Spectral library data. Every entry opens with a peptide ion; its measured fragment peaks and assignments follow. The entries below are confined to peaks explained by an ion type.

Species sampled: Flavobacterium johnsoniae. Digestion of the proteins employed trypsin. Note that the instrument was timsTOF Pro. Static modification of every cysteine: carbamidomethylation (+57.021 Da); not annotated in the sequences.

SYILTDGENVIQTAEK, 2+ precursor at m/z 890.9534
'276.156': 14 "y2" / '347.190': 23 "y3" / '364.188': 85 "b3" / '403.146': 4 "int. TDGE" / '430.232': 4 "y4-H2O" / '448.242': 22 "y4" /
'459.264': 10 "b4-H2O" / '477.272': 35 "b4" / '559.271': 6 "y5-NH3" / '560.308': 9 "b5-H2O" / '576.296': 37 "y5" / '689.374': 16 "y6" /
'693.341': 20 "b6" / '700.362': 6 "y13-H2O++" / '756.904': 5 "y14-H2O++" / '788.456': 14 "y7" / '838.926': 6 "y15-NH3++" / '884.465': 15 "y8-H2O" /
'902.488': 37 "y8" / '993.436': 6 "b9" / '1031.517': 7 "y9" / '1074.513': 8 "b10-H2O" / '1088.563': 19 "y10" / '1203.571': 44 "y11" /
'1205.604': 12 "b11" / '1304.646': 77 "y12" / '1399.697': 7 "y13-H2O" / '1417.697': 56 "y13" / '1530.780': 5 "y14" / '1780.875': 100 "p"
Est. probability: 99%

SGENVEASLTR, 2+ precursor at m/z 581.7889
'274.100': 6 "b3" / '276.167': 5 "y2" / '388.150': 9 "b4" / '470.191': 14 "b5-NH3" / '476.280': 32 "y4" / '487.216': 29 "b5" /
'547.320': 60 "y5" / '572.786': 13 "p-H2O++" / '598.251': 5 "b6-H2O" / '599.226': 12 "b6-NH3" / '659.337': 7 "y6-NH3" / '670.270': 5 "b7-NH3" /
'676.363': 100 "y6" / '871.473': 7 "y8-H2O" / '889.473': 39 "y8" / '1162.577': 42 "p"
Est. probability: 99%

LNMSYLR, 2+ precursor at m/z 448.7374
'211.109': 7 "b2-NH3" / '288.205': 3 "y2" / '359.176': 2 "b3" / '451.269': 13 "y3" / '520.282': 2 "y4-H2O" / '538.299': 77 "y4" /
'651.330': 15 "y5-H2O" / '669.341': 86 "y5" / '766.365': 32 "y6-NH3" / '783.380': 100 "y6"
Est. probability: 99%

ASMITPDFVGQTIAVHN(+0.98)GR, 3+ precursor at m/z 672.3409
'232.140': 2 "y2" / '272.105': 10 "b3-H2O" / '290.116': 5 "b3" / '347.168': 10 "y3" / '360.157': 5 "int. PDF" / '375.206': 4 "a4" /
'403.202': 4 "b4" / '433.210': 3 "int. SMIT" / '459.225': 5 "int. PDFV" / '461.206': 5 "int. TPDF" / '484.226': 11 "y4" / '486.236': 6 "b5-H2O" /
'516.247': 1 "int. PDFVG" / '583.296': 7 "y5" / '644.305': 2 "int. PDFVGQ" / '654.333': 15 "y6" / '666.332': 2 "p-H2O+++" / '767.417': 5 "y7" /
'868.463': 9 "y8" / '928.974': 2 "y17++" / '996.526': 3 "y9" / '1053.550': 21 "y10" / '1152.610': 7 "y11" / '1281.676': 1 "y12-H2O" /
'1299.679': 12 "y12" / '1414.701': 6 "y13" / '1493.760': 7 "y14-H2O" / '1511.760': 100 "y14" / '1595.794': 5 "y15-NH3" / '1612.810': 92 "y15" /
'1707.882': 3 "y16-H2O" / '1725.890': 20 "y16" / '1838.940': 2 "y17-H2O" / '1925.975': 2 "y18-H2O"
Est. probability: 99%

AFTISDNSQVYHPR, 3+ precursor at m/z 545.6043
'219.110': 6 "b2" / '272.176': 17 "y2" / '320.160': 19 "b3" / '409.232': 43 "y3" / '491.747': 7 "y8-H2O++" / '500.749': 8 "y8++" /
'521.927': 7 "y13+++" / '539.593': 18 "p-H2O+++" / '572.295': 34 "y4" / '671.363': 29 "y5" / '699.839': 7 "y12-H2O++" / '782.392': 26 "y13++" /
'799.433': 28 "y6" / '869.439': 8 "y7-NH3" / '886.444': 16 "y7" / '1115.513': 24 "y9" / '1202.558': 100 "y10" / '1315.638': 56 "y11" /
'1416.680': 46 "y12"
Est. probability: 99%

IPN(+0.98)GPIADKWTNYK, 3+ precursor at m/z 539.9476
'452.253': 2 "a5" / '480.245': 6 "b5" / '525.269': 7 "y4" / '534.273': 3 "p-NH3+++" / '589.295': 2 "b11-NH3++" / '695.840': 4 "y12-NH3++" /
'711.351': 18 "y5" / '839.454': 3 "y6" / '954.465': 4 "y7" / '1008.475': 3 "y8-NH3" / '1292.678': 25 "y11" / '1407.684': 31 "y12" /
'1504.741': 100 "y13"
Est. probability: 98%